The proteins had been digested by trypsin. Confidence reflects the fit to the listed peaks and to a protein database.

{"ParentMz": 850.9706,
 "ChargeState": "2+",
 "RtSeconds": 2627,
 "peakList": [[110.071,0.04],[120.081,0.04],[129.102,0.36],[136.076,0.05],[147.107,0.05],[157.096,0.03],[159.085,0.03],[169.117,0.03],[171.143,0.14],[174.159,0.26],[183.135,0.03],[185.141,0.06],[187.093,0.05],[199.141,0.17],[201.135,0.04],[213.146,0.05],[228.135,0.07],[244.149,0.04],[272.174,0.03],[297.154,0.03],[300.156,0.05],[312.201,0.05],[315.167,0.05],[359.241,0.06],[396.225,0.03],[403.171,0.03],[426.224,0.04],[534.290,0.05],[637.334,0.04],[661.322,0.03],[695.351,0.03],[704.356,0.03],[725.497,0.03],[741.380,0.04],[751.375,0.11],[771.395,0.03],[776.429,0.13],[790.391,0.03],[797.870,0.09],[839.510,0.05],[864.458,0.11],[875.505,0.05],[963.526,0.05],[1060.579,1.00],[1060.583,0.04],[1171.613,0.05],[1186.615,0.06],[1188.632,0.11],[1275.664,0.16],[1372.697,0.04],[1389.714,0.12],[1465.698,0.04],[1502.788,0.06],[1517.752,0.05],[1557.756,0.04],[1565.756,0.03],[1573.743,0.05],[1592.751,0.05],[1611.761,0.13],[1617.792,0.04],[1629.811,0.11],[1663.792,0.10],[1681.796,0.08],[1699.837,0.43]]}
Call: VVLNSQPVLNYDALR
Assignment confidence: high, 99%
Mods: none
Elemental formula: C76H125N21O23
Error: +0.5 ppm
Intensity explained: 41%
Precursor neutral mass: 1699.927 Da
Cleavage: one end was not made by the enzyme
Order taken from the database: Y11-D12, A13-R15
Peaks accounted for:
136.076	Imm-Y
199.141	b2
297.154	int. LNS-H2O
300.156	int. DAL
315.167	int. LNS
359.241	y3
637.334	y5
695.351	y12 2+
751.375	y6
864.458	y7
963.526	y8
1060.579	y9
1171.613	y10-NH3
1188.632	y10
1275.664	y11
1372.697	y12-NH3
1389.714	y12
1502.788	y13